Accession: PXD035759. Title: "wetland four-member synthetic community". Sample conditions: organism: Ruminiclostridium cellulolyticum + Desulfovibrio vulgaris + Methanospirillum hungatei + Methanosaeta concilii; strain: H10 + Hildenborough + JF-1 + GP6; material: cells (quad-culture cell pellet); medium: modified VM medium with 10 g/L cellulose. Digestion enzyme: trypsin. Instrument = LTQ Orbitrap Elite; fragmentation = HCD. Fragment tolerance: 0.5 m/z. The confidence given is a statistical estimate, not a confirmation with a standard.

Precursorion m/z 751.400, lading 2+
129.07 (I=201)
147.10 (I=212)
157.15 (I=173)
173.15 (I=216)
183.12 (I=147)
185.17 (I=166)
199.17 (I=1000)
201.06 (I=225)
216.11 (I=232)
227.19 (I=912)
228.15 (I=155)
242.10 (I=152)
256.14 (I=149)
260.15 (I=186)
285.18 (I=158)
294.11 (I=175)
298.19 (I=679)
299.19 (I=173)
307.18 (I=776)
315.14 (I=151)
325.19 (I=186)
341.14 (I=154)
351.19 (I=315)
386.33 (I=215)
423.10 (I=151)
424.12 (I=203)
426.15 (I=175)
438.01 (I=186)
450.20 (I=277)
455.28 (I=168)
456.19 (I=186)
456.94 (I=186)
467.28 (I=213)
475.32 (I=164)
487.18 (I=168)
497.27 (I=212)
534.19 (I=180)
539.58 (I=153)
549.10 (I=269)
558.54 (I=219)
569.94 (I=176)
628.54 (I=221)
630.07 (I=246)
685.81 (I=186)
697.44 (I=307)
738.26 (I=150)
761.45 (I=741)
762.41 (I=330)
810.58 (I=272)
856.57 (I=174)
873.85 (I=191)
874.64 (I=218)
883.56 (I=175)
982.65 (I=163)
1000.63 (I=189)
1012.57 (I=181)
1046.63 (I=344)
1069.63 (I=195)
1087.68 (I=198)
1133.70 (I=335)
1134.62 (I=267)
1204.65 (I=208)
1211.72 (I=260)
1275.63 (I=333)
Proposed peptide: ILAASGDLPDVVM(+15.99)GK
Confidence in the match: almost certain, 99%
Modifications: oxidation on M13 | Intensity explained: 45% | Protein: Extracellular solute-binding protein family 1 (Ccel_3246, B8I0X9) | Order not fixed by the main ion series: G6-D7, P9-D10, M13-G14
Assignments: a_2 199.17; b_2 227.19; y_7 761.45; b_3 298.19; y_10 1046.63; y_11 1133.70; y_13 1275.63; y_7 13C 762.41; y_3 351.19; y_4 450.20; y_5 549.10; y_11 13C 1134.62; b_7 628.54; y_8 874.64; y_1 147.10; y_12 1204.65; y_1-H2O 129.07; b_5 456.19; y_8-H2O 856.57; a_4 341.14